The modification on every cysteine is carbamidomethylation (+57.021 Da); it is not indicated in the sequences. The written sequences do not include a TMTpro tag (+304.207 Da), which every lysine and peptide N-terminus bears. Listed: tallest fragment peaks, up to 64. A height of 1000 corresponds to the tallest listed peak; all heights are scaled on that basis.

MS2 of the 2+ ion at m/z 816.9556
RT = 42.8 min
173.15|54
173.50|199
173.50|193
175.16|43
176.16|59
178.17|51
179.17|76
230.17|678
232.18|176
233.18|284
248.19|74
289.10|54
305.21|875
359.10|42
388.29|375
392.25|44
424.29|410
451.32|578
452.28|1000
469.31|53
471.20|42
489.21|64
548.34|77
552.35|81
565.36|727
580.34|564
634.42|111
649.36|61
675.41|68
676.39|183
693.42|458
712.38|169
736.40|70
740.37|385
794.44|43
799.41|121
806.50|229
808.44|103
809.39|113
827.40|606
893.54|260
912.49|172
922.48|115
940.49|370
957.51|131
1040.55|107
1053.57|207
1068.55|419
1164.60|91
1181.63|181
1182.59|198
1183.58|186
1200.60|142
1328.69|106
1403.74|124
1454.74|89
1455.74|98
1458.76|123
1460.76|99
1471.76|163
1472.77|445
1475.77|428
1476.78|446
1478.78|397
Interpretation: FQCSLQNK
Match probability: 99%
Could also be: none found
Mods: only the fixed ones | Calculated mass: 1631.8951 Da | Matched intensity: 61% | Cleavages seen: 7 of 7 | Source protein: Metabotropic glutamate receptor 3 (Grm3, P31422)
Assignments: 289.10 = int QC; 305.21 = cleaved tag; 424.29 = a1; 451.32 = y1; 452.28 = b1; 489.21 = int QCSL; 548.34 = y2-NH3; 552.35 = a2; 565.36 = y2; 580.34 = b2; 675.41 = y3-H2O; 676.39 = y3-NH3; 693.42 = y3; 712.38 = a3; 740.37 = b3; 799.41 = a4; 806.50 = y4; 808.44 = p-NH3 2+; 809.39 = b4-H2O; 827.40 = b4; 893.54 = y5; 912.49 = a5; 922.48 = b5-H2O; 940.49 = b5; 1040.55 = a6; 1053.57 = y6; 1068.55 = b6; 1181.63 = y7; 1182.59 = b7

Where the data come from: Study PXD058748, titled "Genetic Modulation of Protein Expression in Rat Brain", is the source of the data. The sample comes from Rattus norvegicus. Recorded for this sample: material: whole brain. Proteolysis was carried out with trypsin. Fragmentation was carried out by HCD, with Orbitrap Fusion as the instrument.